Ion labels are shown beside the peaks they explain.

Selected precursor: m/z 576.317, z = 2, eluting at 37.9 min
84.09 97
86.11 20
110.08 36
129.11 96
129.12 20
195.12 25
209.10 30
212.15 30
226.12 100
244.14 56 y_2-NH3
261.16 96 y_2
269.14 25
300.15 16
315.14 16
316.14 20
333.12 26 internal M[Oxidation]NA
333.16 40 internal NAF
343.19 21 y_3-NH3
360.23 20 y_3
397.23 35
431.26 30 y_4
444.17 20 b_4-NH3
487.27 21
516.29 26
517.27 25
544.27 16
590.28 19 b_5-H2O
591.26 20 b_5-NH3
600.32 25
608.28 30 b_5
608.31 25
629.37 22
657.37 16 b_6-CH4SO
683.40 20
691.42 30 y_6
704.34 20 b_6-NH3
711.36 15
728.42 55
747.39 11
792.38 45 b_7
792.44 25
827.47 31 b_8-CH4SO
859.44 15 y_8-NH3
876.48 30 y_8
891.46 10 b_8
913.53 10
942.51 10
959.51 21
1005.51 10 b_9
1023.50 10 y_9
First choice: KM[Oxidation]NAFLAVNK
Reliability: 0.99
Chemical formula: C51H86N14O14S; Intensity explained: 40%; Cleavages seen: 8 of 9; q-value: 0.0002; Neutral mass: 1150.619 Da; Order not shown by the fragments: N3-A4

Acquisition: Conditions of this sample: organism: Helicobacter pylori. The protein sample was treated with trypsin for digestion.